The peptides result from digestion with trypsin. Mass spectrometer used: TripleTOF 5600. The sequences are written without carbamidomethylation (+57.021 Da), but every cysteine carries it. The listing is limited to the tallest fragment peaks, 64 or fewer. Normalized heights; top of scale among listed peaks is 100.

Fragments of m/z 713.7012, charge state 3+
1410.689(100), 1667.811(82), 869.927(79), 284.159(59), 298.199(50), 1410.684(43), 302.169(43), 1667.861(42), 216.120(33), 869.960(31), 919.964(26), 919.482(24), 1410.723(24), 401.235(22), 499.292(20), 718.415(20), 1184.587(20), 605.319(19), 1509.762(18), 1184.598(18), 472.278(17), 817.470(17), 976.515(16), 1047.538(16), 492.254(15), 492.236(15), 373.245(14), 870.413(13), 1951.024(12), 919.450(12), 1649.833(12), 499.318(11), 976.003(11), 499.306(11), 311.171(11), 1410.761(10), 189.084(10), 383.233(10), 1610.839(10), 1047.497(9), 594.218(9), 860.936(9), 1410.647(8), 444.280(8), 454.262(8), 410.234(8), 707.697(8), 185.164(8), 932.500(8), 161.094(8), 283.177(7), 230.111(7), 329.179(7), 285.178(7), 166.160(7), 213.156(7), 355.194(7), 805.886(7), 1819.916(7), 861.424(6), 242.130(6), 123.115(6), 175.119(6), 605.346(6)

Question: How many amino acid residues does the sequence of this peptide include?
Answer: A total of 20 residues.

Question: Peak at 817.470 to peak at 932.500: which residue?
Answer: Gap of 115.030 observed, consistent with residue mass 115.027 for aspartate (D).

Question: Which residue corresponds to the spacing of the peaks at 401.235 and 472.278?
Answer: Difference 71.043, in line with alanine (A) (residue mass 71.037).

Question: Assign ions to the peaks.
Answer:
175.12,y1 +R
492.24,y4 +STE
605.32,y5 +L
718.42,y6 +L
817.47,y7 +V
932.50,y8 +D
1047.54,y9 +D
1184.59,y10 +H
1410.68,y12 +PE
1509.76,y13 +V
805.89,y14^2 +T
1667.81,y15 +G
869.93,y16^2 +A
919.48,y17^2 +V
1951.02,y18 +L
976.00,y18^2
189.08,b2 +TS
302.17,b3 +L
401.24,b4 +V
472.28,b5 +A
1649.83,y15-18
860.94,y16-18^2
861.42,y16-17^2
1819.92,y17-18
284.16,b3-18
383.23,b4-18
454.26,b5-18
161.09,a2
373.25,a4
444.28,a5
707.70,precursor-18^3
230.11,int. AGT
329.18,int. VAGT
355.19,int. GTVP

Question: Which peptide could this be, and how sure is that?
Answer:
1) TSLVAGTVPEHDDVLLSTER - 99%

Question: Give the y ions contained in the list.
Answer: y1, y4, y5, y6, y7, y8, y9, y10, y12, y13, y14, y15, y16, y17 and y18.

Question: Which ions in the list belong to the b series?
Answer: b2, b3, b4 and b5.

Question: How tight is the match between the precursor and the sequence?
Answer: Against the calculated m/z of 713.7025, the error is -1.8 ppm.